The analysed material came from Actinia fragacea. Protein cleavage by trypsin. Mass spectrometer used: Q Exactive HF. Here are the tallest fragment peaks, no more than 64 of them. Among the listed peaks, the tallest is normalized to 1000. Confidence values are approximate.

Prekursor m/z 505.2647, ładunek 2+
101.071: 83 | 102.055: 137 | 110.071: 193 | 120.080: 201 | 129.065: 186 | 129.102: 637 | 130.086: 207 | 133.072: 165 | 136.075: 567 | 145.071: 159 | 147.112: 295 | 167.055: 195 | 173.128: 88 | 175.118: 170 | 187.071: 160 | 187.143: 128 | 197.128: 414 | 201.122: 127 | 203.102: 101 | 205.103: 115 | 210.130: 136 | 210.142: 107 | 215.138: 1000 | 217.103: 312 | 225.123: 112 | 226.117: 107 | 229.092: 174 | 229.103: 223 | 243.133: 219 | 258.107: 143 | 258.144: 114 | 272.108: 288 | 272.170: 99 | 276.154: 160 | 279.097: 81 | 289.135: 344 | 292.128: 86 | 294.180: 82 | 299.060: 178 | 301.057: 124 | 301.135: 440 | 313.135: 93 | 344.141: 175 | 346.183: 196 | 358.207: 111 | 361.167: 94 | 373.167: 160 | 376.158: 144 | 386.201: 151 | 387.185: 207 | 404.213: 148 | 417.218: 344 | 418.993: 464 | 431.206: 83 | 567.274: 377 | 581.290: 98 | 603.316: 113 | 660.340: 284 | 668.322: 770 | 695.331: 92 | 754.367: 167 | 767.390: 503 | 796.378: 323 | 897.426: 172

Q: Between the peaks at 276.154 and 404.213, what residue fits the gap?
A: The spacing of 128.059 matches glutamine (Q), whose residue mass is 128.059.

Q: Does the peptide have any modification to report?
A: None to report.

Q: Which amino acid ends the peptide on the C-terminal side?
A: K (lysine).

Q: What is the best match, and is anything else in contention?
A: EIVTYQEK
Estimated confidence: almost certain

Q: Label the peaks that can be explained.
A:
147.112,y1+
276.154,y2+
404.213,y3+
567.274,y4+
668.322,y5+
767.390,y6+
243.133,b2+
129.102,y1-H2O+
130.086,y1-NH3+
258.144,y2-H2O+
386.201,y3-H2O+
387.185,y3-NH3+
225.123,b2-H2O+
102.055,a1+
215.138,a2+
101.071,immonium Q
136.075,immonium Y

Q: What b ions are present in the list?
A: b2.

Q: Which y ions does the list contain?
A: y1, y2, y3, y4, y5 and y6.